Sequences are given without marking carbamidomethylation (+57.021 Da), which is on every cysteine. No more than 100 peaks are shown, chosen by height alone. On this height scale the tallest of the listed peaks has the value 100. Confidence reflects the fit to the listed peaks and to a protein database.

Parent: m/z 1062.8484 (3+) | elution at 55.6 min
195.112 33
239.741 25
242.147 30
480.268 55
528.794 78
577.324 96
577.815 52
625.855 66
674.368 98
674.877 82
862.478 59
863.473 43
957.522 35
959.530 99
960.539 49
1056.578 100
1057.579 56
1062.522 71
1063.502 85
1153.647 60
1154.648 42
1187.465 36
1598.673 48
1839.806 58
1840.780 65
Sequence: IQSESESSDSHPVVDNQPPPPPPPPQQPAK
Posterior probability: 90%
PTMs: none; Chemical formula: C138H212N38O49; Precursor error: -1.0 ppm; Cleavages seen: 8 of 29; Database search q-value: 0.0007; Precursor neutral mass: 3185.523 Da; Stretches of unproven order: I1-Q2, S3-H11, P12-Q17, P23-K30
Labelled peaks: PP internal at 195.112; b2 at 242.147; y9(2+) at 480.268; y10(2+) at 528.794; y11(2+) at 577.324; y12(2+) at 625.855; y13(2+) at 674.368; y8 at 862.478; y9 at 959.530; y9 M+1 at 960.539; y10 at 1056.578; y10 M+1 at 1057.579; y11 at 1153.647; y11 M+1 at 1154.648; b11 at 1187.465; b17 at 1839.806

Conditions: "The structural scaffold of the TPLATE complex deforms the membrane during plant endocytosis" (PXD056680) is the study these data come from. Species: Arabidopsis thaliana. The protein sample was treated with trypsin for digestion.